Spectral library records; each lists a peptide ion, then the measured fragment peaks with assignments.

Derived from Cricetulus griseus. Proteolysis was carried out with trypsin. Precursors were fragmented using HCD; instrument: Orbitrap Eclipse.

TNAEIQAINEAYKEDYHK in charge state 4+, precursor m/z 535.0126
157.134 9
173.129 37
189.087 20
199.072 10 b2-NH3
201.087 10 internal AE
201.124 15
216.098 33 b2
217.083 12
219.150 46
244.093 16 internal NE
247.145 35
284.173 11 y2
287.136 23 b3
301.130 7 internal YH
310.177 7
315.131 17 internal NAE
329.165 11
360.229 9
371.158 8
388.184 8 a4
398.169 9 b4-H2O
399.152 16 b4-NH3
416.179 55 b4
447.236 19 y3
486.244 11
511.253 10 b5-H2O
512.239 8 b5-NH3
527.256 14 y8 2+
529.264 30 b5
531.259 10
537.305 9
546.290 10
547.287 16
562.263 8 y4
579.264 19
582.772 8 y9-H2O 2+
591.777 14 y9 2+
639.793 10 y10-H2O 2+
640.291 21 b6-NH3
648.798 80 y10 2+
652.368 7
653.371 12
657.322 9 b6
680.819 11
691.306 14 y5
705.340 40 y11 2+
710.304 40
711.320 10
728.359 14 b7
731.853 9 y12-H2O 2+
732.350 13 y12-NH3 2+
737.421 18
740.859 79 y12 2+
796.376 30 y13-NH3 2+
804.888 10 y13 2+
819.402 17 y6
823.389 100
852.448 40
867.459 11
868.462 50
970.457 25
982.465 19 y7
1053.502 17 y8
1296.587 8 y10
Assignment confidence: 0.99

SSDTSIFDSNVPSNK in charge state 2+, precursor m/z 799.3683
147.113 18 y1
157.061 5 b2-H2O
175.072 7 b2
199.837 5
200.140 6
207.113 4
217.082 6
217.097 7
218.150 32
235.108 9
244.093 6
261.156 6 y2
272.088 7 b3-H2O
286.104 5 internal SDT-H2O
286.119 8
287.172 5
290.099 7 b3
304.114 3 internal SDT
304.130 13
305.183 64
315.131 9
321.127 71
339.167 5
348.189 6 y3
357.178 4
373.152 7
374.205 6
380.165 11
390.149 35
392.215 54
408.160 74
425.131 5
427.231 6 y4-H2O
428.214 5 y4-NH3
442.158 8
444.188 4
445.241 100 y4
459.171 35
461.236 6
462.199 5
477.181 69
479.247 59
495.192 12
544.311 5 y5
546.203 66
555.242 6
563.250 4
564.213 55
573.252 10 b6-H2O
582.225 3
591.264 3 b6
608.305 5
617.241 5
626.316 59
635.250 31
745.385 10 y7
763.346 17
769.358 4
781.356 56
860.411 18 y8
1007.480 45 y9
1120.563 12 y10
1153.501 6 b11
1207.597 11 y11
Assignment confidence: 0.90

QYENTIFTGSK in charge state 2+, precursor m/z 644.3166
129.102 34 y1-H2O
130.086 6 y1-NH3
136.076 13 imm(Y)
147.113 19 y1
171.113 7
175.119 6
185.165 24
197.129 5
213.160 10
215.139 10
234.145 6 y2
246.124 10
247.108 32
260.197 27
264.135 18 a2
274.119 9 b2-H2O
275.103 11 b2-NH3
284.197 19
291.167 16 y3
292.130 5 b2
297.120 7
301.188 29
341.219 7
361.245 40
367.235 47
385.245 46
392.215 26 y4
427.230 6
432.228 8
452.324 8
470.334 11
474.329 23
480.319 35
498.329 13
528.762 13
529.283 17
539.283 47 y5
547.255 5
601.226 13
619.237 11 b5-NH3
626.306 9
626.424 18
626.800 11
635.310 100 precursor-H2O 2+
648.303 10
652.367 20 y6
753.414 17 y7
761.386 8
786.383 6
845.453 5
850.433 8 y8-NH3
867.457 24 y8
874.358 7
909.877 7
930.532 5
946.467 20
978.490 6 y9-H2O
979.475 5 y9-NH3
996.499 29 y9
1044.500 5
1057.504 6
1059.574 12
1074.525 11
1159.566 6 y10
Assignment confidence: 0.99

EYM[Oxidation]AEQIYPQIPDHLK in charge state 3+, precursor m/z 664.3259
175.119 13
181.622 5
201.123 6
215.139 8
226.119 23 internal PQ
233.165 10
242.150 6 internal QI
243.134 7
258.160 5
261.159 5
265.118 10 a2
268.166 8
279.134 14
286.155 7
286.176 5
329.146 9 internal AEQ
339.203 8 internal PQI
350.146 6 internal PDH
367.234 5
368.237 9
397.256 11 y3
401.182 5
422.138 45 b3-H2O
442.229 6 internal AEQI
458.251 7
463.230 8 internal IPDH
474.269 37 y8 2+
476.182 5 internal M[Oxidation]AEQ
493.176 15 b4-H2O
513.777 20
555.801 8 y9 2+
567.794 6
591.324 5 y5-H2O
609.336 63 y5
616.320 25
622.219 17 b5-H2O
636.333 12
640.231 6 b5
673.342 7
678.340 13
688.340 5 internal PQIPDH
722.420 17 y6
744.380 7
750.278 7 b6-H2O
768.287 19 b6
794.911 5
801.424 6
818.915 5
843.436 9
844.427 5
850.478 6 y7
863.363 13 b7-H2O
881.372 16 b7
927.454 22
947.532 100 y8
999.436 5
1026.547 7
1042.481 17
1067.531 8
1085.489 8
1110.596 16 y9
1134.581 8
1151.514 5
1250.584 5
Assignment confidence: 0.99

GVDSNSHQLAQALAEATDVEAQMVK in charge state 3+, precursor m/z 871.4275
157.134 13 internal LA-CO
159.092 13
175.119 39
181.626 31
185.129 18 internal LA
200.103 14 internal AQ
201.087 14 internal AE
201.124 19 internal VE-CO
215.139 12
229.118 14 internal VE
232.141 11
246.182 11 y2
272.172 17
314.172 14 internal LAE
377.223 17 y3
427.255 15
505.280 11 y4
533.270 13
569.269 34 b11 2+
576.319 22 y5
590.788 17
596.279 16 b12-NH3 2+
604.787 100 b12 2+
640.306 10
647.331 15
661.330 23 b13 2+
696.847 19 b14 2+
700.339 26
700.592 11
705.360 32 y6
718.348 14
761.373 11 b15 2+
786.405 25
789.424 10
790.425 15
804.428 20 y7
817.415 12
838.910 12
839.913 13
848.918 10
877.951 10
901.432 16
919.456 47 y8
933.450 62
938.435 18 b9
1002.508 14
1009.468 33 b10
1020.507 83 y9
1025.498 12
1026.495 14
1043.505 13
1055.507 13
1073.537 33 y10-H2O
1091.541 64 y10
1103.526 14
1137.529 21 b11
1201.606 13
1202.598 18
1208.564 37 b12
1218.593 12
1220.586 55 y11
1271.618 35
1291.621 51 y12
1321.648 26 b13
Assignment confidence: 0.99